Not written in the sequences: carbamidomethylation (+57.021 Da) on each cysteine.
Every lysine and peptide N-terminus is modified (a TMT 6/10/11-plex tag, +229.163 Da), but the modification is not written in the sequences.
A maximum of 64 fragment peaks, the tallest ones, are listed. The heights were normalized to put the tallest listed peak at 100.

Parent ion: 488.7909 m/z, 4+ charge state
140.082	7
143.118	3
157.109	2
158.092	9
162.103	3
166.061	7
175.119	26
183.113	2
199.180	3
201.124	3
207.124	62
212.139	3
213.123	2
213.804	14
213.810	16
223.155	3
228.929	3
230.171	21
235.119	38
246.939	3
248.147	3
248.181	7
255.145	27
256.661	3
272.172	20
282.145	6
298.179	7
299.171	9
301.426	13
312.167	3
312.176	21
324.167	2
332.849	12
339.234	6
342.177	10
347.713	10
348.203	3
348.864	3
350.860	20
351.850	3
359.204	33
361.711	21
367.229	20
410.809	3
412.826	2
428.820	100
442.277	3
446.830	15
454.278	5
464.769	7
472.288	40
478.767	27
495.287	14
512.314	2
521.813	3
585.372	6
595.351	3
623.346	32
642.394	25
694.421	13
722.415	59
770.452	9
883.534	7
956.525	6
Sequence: HQQVPHILQGLLSPR
Reliability: 99%
Modifications: only the fixed ones; Calculated monoisotopic mass: 1951.1319 Da; Explained intensity: 67%; Cleavages seen: 13 of 14; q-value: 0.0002; Order taken from the database: P5-H6
Fragment ions: 175.12 (y1) | 272.17 (y2) | 359.20 (y3) | 472.29 (y4) | 585.37 (y5) | 642.39 (y6) | 770.45 (y7) | 883.53 (y8) | 367.23 (b1) | 495.29 (b2) | 248.15 (b2^2) | 623.35 (b3) | 312.18 (b3^2) | 722.42 (b4) | 361.71 (b4^2) | 956.53 (b6) | 478.77 (b6^2) | 157.11 (y1-H2O) | 158.09 (y1-NH3) | 255.15 (y2-NH3) | 342.18 (y3-NH3) | 454.28 (y4-H2O) | 339.23 (a1) | 595.35 (a3) | 694.42 (a4) | 183.11 (internal LS-H2O) | 201.12 (internal LS) | 207.12 (internal PH-CO) | 235.12 (internal PH) | 299.17 (internal LQG) | 348.20 (internal PHI) | 230.17 (tag ion)

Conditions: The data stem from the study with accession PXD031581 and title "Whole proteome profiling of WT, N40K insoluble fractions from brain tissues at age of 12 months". Sample species: Mus musculus. Conditions of this sample: run type: fraction series; material: hippocampus; time: 12 months of age; extract: RIPA-insoluble fraction (8 M urea, 2% SDS); tmt mix: wild type and N40K transgenic; fraction: 33. Proteins were cut into peptides with trypsin. Acquisition: HCD on Q Exactive HF.